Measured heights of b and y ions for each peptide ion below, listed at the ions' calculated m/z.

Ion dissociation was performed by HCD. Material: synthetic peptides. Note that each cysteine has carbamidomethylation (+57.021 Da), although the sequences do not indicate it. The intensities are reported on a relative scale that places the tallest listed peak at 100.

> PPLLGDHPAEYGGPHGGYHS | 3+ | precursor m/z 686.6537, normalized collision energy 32
1) [1465.624,8] = y(14)+
2) [1328.565,5] = y(13)+
3) [980.950,11] = y(19)++
4) [932.424,12] = y(18)++
5) [908.426,30] = b(18)++
6) [875.882,28] = y(17)++
7) [868.370,4] = y(9)+
8) [826.894,6] = b(17)++
9) [819.340,30] = y(16)++
10) [790.829,6] = y(15)++
11) [733.316,87] = y(14)++
12) [701.344,15] = b(14)++
13) [664.786,5] = y(13)++
14) [657.274,40] = y(6)+
15) [593.329,100] = b(6)+
16) [478.302,7] = b(5)+
17) [421.281,27] = b(4)+
18) [406.172,3] = y(3)+
19) [308.197,37] = b(3)+
20) [243.109,81] = y(2)+
21) [195.113,13] = b(2)+

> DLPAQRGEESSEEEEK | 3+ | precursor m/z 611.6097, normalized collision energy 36
1) [1152.454,2] = y(10)+
2) [966.390,4] = y(8)+
3) [837.347,15] = y(7)+
4) [802.855,100] = y(14)++
5) [754.329,83] = y(13)++
6) [750.315,11] = y(6)+
7) [718.810,27] = y(12)++
8) [663.283,7] = y(5)+
9) [654.781,4] = y(11)++
10) [534.241,12] = y(4)+
11) [405.198,9] = y(3)+
12) [276.155,23] = y(2)+
13) [229.118,13] = b(2)+
14) [147.113,20] = y(1)+

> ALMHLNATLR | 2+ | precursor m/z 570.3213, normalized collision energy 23
1) [955.514,22] = y(8)+
2) [824.474,30] = y(7)+
3) [751.392,6] = b(7)+
4) [687.415,48] = y(6)+
5) [680.355,5] = b(6)+
6) [574.331,39] = y(5)+
7) [566.312,24] = b(5)+
8) [534.803,13] = y(9)++
9) [478.261,100] = y(8)++
10) [460.288,5] = y(4)+
11) [453.228,24] = b(4)+
12) [412.741,73] = y(7)++
13) [389.251,7] = y(3)+
14) [316.169,7] = b(3)+
15) [185.128,12] = b(2)+
16) [175.119,8] = y(1)+

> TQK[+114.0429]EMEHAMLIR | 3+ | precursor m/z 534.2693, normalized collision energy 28
1) [1129.549,1] = y(9)+
2) [1000.507,3] = y(8)+
3) [869.466,3] = y(7)+
4) [861.377,2] = b(6)+
5) [750.377,5] = y(11)++
6) [740.424,8] = y(6)+
7) [713.844,1] = b(11)++
8) [686.347,100] = y(10)++
9) [657.302,3] = b(10)++
10) [603.365,26] = y(5)+
11) [565.278,19] = y(9)++
12) [535.240,4] = b(8)++
13) [532.328,16] = y(4)+
14) [500.757,11] = y(8)++
15) [499.722,5] = b(7)++
16) [472.251,5] = b(3)+
17) [435.237,3] = y(7)++
18) [401.287,6] = y(3)+
19) [370.715,12] = y(6)++
20) [288.203,3] = y(2)+
21) [230.114,24] = b(2)+
22) [175.119,6] = y(1)+

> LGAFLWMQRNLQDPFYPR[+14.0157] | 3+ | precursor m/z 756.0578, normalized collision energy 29
1) [1573.794,2] = b(13)+
2) [1330.709,1] = b(11)+
3) [1217.625,2] = b(10)+
4) [1163.584,1] = y(9)+
5) [1077.041,19] = y(17)++
6) [1049.542,8] = y(8)+
7) [1048.530,9] = y(16)++
8) [1013.012,21] = y(15)++
9) [939.478,49] = y(14)++
10) [936.457,10] = y(7)+
11) [882.936,100] = y(13)++
12) [819.422,1] = b(7)+
13) [808.399,14] = y(6)+
14) [789.896,40] = y(12)++
15) [724.376,17] = y(11)++
16) [693.372,77] = y(5)+
17) [688.382,6] = b(6)+
18) [665.858,4] = b(11)++
19) [660.346,9] = y(10)++
20) [609.316,5] = b(10)++
21) [596.319,4] = y(4)+
22) [502.302,9] = b(5)+
23) [449.251,2] = y(3)+
24) [389.218,18] = b(4)+
25) [347.190,8] = y(5)++
26) [286.187,2] = y(2)+
27) [242.150,22] = b(3)+
28) [189.135,1] = y(1)+
29) [171.113,16] = b(2)+

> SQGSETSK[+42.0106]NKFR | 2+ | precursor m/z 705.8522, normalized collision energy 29
1) [1195.607,100] = y(10)+
2) [1138.585,19] = y(9)+
3) [1051.553,18] = y(8)+
4) [922.510,37] = y(7)+
5) [821.463,23] = y(6)+
6) [734.431,6] = y(5)+
7) [662.336,13] = y(11)++
8) [598.307,70] = y(10)++
9) [569.796,16] = y(9)++
10) [564.325,15] = y(4)+
11) [450.282,5] = y(3)+
12) [360.151,4] = b(4)+
13) [322.187,16] = y(2)+
14) [273.119,6] = b(3)+
15) [216.098,51] = b(2)+
16) [175.119,11] = y(1)+

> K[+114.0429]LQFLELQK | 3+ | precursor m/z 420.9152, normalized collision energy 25
1) [986.567,1] = b(7)+
2) [905.509,4] = y(7)+
3) [873.483,4] = b(6)+
4) [777.451,86] = y(6)+
5) [744.440,7] = b(5)+
6) [631.356,71] = b(4)+
7) [630.382,59] = y(5)+
8) [517.298,100] = y(4)+
9) [484.288,52] = b(3)+
10) [453.258,3] = y(7)++
11) [389.229,6] = y(6)++
12) [388.255,29] = y(3)+
13) [356.229,43] = b(2)+
14) [315.695,8] = y(5)++
15) [275.171,13] = y(2)+
16) [259.153,1] = y(4)++
17) [242.648,9] = b(3)++
18) [178.618,2] = b(2)++
19) [147.113,10] = y(1)+